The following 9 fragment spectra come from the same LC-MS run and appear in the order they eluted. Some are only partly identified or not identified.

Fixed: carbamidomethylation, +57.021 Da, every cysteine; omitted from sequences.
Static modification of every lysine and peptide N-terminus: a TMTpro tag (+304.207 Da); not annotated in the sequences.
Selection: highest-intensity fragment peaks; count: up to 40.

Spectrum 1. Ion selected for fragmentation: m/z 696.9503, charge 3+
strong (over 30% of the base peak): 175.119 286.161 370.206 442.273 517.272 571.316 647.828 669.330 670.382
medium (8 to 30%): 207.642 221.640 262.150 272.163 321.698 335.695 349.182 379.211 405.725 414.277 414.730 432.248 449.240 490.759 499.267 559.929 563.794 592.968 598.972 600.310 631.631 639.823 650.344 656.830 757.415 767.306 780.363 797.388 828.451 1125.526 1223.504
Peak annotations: 175.119 -> y1 +R, 262.150 -> y2 +S, 349.182 -> y3 +S, 517.272 -> y5 +PA, 442.273 -> b1 +H, 221.640 -> b1^2, 571.316 -> b2 +E, 286.161 -> b2^2, 670.382 -> b3 +V, 335.695 -> b3^2, 757.415 -> b4 +S, 379.211 -> b4^2, 828.451 -> b5 +A, 414.730 -> b5^2, 600.310 -> y6-H3PO4, 767.306 -> y7-H3PO4, 370.206 -> b4-H2O^2, 405.725 -> b5-H2O^2, 449.240 -> b6-H3PO4^2, 563.794 -> b8-H3PO4^2, 414.277 -> a1
Hits: {"HEVSAS[Phospho]TQS[Phospho]T[Phospho]PASSR": "95%"}
Formula: C69[13C]7H129N22[15N]2O38P3

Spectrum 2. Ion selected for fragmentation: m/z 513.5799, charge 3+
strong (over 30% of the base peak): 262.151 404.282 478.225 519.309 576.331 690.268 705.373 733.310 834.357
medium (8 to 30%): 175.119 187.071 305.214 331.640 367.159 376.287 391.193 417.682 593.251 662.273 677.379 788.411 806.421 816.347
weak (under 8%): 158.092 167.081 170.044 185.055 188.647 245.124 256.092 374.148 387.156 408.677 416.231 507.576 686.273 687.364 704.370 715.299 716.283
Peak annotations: 175.119 -> y1 +R, 262.151 -> y2 +S, 391.193 -> y3 +E, 478.225 -> y4 +S, 593.251 -> y5 +D, 662.273 -> y6 +S[Dehydrated], 331.640 -> y6^2, 733.310 -> y7 +A, 367.159 -> y7^2, 834.357 -> y8 +T, 417.682 -> y8^2, 404.282 -> b1 +V, 519.309 -> b2 +D, 576.331 -> b3 +G, 705.373 -> b4 +E, 806.421 -> b5 +T, 158.092 -> y1-NH3, 245.124 -> y2-NH3, 715.299 -> y7-H2O, 716.283 -> y7-NH3, 816.347 -> y8-H2O, 408.677 -> y8-H2O^2, 687.364 -> b4-H2O, 788.411 -> b5-H2O, 376.287 -> a1, 677.379 -> a4, 507.576 -> precursor-H2O^3, 185.055 -> int S[Dehydrated]D, 187.071 -> int GE, 256.092 -> int AS[Dehydrated]D, 305.214 -> whole tag
Hits: {"VDGETAS[Dehydrated]DSESR": "90%"}
Formula: C55[13C]7H100N16[15N]2O27

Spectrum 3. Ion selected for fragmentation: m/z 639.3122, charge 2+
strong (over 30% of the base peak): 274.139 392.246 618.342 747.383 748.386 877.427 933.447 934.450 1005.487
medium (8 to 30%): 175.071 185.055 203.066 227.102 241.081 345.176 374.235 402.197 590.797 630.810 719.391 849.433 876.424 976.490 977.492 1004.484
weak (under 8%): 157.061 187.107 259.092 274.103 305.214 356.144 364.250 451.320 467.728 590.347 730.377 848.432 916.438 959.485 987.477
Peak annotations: 175.071 -> y2 +S[Dehydrated]S, 274.139 -> y3 +V, 345.176 -> y4 +A, 402.197 -> y5 +G, 392.246 -> b1 +S, 618.342 -> b3 +PE, 747.383 -> b4 +E, 876.424 -> b5 +E, 933.447 -> b6 +G, 1004.484 -> b7 +A, 157.061 -> y2-H2O, 364.250 -> a1, 590.347 -> a3, 719.391 -> a4, 848.432 -> a5, 976.490 -> a7, 227.102 -> int PE, 241.081 -> int EE-H2O, 259.092 -> int EE, 356.144 -> int PEE, 305.214 -> whole tag
Hits: {"SPEEEGAVS[Dehydrated]S": "45%", "SPEEEGAVSS[Dehydrated]": "45%"}
The peaks do not settle the modification site.

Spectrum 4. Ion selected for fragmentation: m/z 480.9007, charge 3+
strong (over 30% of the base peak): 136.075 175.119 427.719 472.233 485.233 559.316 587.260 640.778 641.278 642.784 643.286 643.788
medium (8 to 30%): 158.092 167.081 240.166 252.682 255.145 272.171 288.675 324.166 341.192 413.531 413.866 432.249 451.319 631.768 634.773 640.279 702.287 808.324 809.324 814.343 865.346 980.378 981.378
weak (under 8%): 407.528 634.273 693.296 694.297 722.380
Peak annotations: 175.119 -> y1 +R, 272.171 -> y2 +P, 341.192 -> y3 +S[Dehydrated], 472.233 -> y4 +M, 587.260 -> y5 +D, 702.287 -> y6 +D, 865.346 -> y7 +Y, 980.378 -> y8 +D, 288.675 -> b2^2 +RD, 427.719 -> b4^2 +YD, 485.233 -> b5^2 +D, 158.092 -> y1-NH3, 255.145 -> y2-NH3, 324.166 -> y3-NH3, 559.316 -> b2-NH3, 722.380 -> b3-NH3, 167.081 -> int S[Dehydrated]P, 136.075 -> Imm-Y
Hits: {"RDYDDMS[Dehydrated]PR": "90%"}
Formula: C54[13C]7H94N16[15N]2O20S

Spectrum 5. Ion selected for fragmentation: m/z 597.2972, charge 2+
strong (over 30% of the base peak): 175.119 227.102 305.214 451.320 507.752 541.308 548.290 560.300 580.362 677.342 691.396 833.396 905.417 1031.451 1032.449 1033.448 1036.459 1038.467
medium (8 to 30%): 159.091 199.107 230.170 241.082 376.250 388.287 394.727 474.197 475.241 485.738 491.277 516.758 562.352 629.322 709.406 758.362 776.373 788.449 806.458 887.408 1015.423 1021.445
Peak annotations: 175.119 -> y1 +R, 475.241 -> y3 +NW, 833.396 -> b5, 159.091 -> Imm-W, 305.214 -> whole tag
Hits: {"SES[Dehydrated]ENWR": "20%", "S[Dehydrated]ESENWR": "20%"}
The peaks do not settle the modification site.

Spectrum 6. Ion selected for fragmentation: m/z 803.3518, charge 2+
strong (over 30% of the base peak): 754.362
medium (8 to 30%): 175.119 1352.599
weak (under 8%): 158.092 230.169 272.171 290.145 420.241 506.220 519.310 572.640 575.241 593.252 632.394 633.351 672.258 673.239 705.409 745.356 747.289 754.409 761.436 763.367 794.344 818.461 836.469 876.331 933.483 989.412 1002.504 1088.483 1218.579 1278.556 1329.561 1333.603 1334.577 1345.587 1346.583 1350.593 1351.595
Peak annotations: 175.119 -> y1 +R, 290.145 -> y2 +D, 506.220 -> y4 +SE, 420.241 -> b1 +D, 519.310 -> b2 +V, 632.394 -> b3 +L, 761.436 -> b4 +E, 818.461 -> b5 +G, 933.483 -> b6 +D, 158.092 -> y1-NH3, 575.241 -> y5-H3PO4, 747.289 -> y7-H3PO4, 876.331 -> y8-H3PO4, 989.412 -> y9-H3PO4, 1088.483 -> y10-H3PO4, 1002.504 -> b7-H3PO4, 1218.579 -> b9-H3PO4, 1333.603 -> b10-H3PO4, 754.362 -> precursor-H3PO4^2, 794.344 -> precursor-H2O^2
Hits: {"DVLEGDS[Phospho]SEDR": "98%"}
Formula: C55[13C]7H102N15[15N]2O30P

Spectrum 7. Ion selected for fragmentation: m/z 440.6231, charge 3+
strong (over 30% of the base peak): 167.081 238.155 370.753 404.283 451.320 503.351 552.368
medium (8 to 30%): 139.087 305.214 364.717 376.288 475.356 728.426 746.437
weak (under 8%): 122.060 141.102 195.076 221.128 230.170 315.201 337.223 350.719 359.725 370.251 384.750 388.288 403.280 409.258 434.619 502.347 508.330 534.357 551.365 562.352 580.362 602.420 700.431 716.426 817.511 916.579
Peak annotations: 451.320 -> y1 +K, 552.368 -> y2 +T, 359.725 -> y4^2 +S[Dehydrated]P, 817.511 -> y5 +V, 409.258 -> y5^2, 916.579 -> y6 +V, 404.283 -> b1 +V, 503.351 -> b2 +V, 602.420 -> b3 +V, 534.357 -> y2-H2O, 700.431 -> y4-H2O, 350.719 -> y4-H2O^2, 376.288 -> a1, 475.356 -> a2, 434.619 -> precursor-H2O^3, 139.087 -> int S[Dehydrated]P-CO, 167.081 -> int S[Dehydrated]P, 305.214 -> whole tag
Hits: {"VVVS[Dehydrated]PTK": "85%"}
Formula: C49[13C]14H108N10[15N]4O15

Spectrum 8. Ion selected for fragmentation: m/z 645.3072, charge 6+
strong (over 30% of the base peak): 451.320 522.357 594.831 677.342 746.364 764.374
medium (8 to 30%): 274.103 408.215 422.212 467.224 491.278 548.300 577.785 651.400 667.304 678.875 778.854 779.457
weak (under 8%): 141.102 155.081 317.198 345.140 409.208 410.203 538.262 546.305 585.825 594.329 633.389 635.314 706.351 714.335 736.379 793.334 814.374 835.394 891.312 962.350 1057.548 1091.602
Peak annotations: 451.320 -> y1 +K, 522.357 -> y2 +A, 651.400 -> y3 +E, 779.457 -> y5 +GA, 1091.602 -> y8 +PSQ, 546.305 -> y8^2, 594.831 -> y9^2 +P, 678.875 -> y11^2 +PA, 491.278 -> b2 +GE, 548.300 -> b3 +G, 677.342 -> b4 +E, 764.374 -> b5 +S, 1057.548 -> b8 +PPV, 633.389 -> y3-H2O, 317.198 -> y3-H2O^2, 585.825 -> y9-H2O^2, 746.364 -> b5-H2O, 736.379 -> a5, 274.103 -> int GES, 345.140 -> int ATGD, 409.208 -> int PPVN[Deamidated], 410.203 -> int PPSQ, 467.224 -> int PPSQG, 538.262 -> int PPSQGA
Hits: {"GEGESPPVN[Deamidated]GT[Phospho]DEAAGATGDAIEPAPPSQGAEAK": "90%"}
Formula: C147[13C]14H255N38[15N]4O65P

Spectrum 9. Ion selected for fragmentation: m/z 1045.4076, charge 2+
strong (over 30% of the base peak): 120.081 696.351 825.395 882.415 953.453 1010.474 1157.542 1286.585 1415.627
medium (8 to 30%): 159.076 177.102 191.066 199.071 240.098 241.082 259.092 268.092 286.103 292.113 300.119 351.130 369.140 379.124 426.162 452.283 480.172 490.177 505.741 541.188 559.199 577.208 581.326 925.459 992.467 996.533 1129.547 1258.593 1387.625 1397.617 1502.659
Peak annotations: 191.066 -> y2 +GD, 292.113 -> y3 +T, 452.283 -> b1 +F, 581.326 -> b2 +E, 696.351 -> b3 +D, 825.395 -> b4 +E, 882.415 -> b5 +G, 953.453 -> b6 +A, 1010.474 -> b7 +G, 1157.542 -> b8 +F, 1286.585 -> b9 +E, 1415.627 -> b10 +E, 1502.659 -> b11 +S, 490.177 -> y5-H3PO4, 577.208 -> y6-H3PO4, 992.467 -> b7-H2O, 1397.617 -> b10-H2O, 925.459 -> a6, 1129.547 -> a8, 1258.593 -> a9, 1387.625 -> a10, 159.076 -> int TG, 241.082 -> int EE-H2O, 259.092 -> int EE, 120.081 -> Imm-F
Hits: {"FEDEGAGFEESS[Phospho]ETGD": "95%"}
Formula: C78[13C]7H122N17[15N]2O40P

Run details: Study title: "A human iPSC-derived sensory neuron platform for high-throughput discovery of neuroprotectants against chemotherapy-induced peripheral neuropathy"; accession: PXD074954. Species sampled: Homo sapiens. The study builds a human iPSC-derived sensory neuron model of paclitaxel-induced axon degeneration and screens kinase inhibitors for neuroprotection, identifying STE20 kinases (MAP4K4, MINK1, TNIK) as targets. This dataset holds the 24 high-pH reversed-phase fractions of one TMTpro 18plex phosphoproteome multiplex, in which the compared conditions are mixed within each run. Recorded for this sample: run type: fraction series; extract: Fe-NTA phosphopeptide enrichment; fraction: 17. The proteins had been digested by trypsin. Instrument = Orbitrap Ascend; fragmentation = HCD.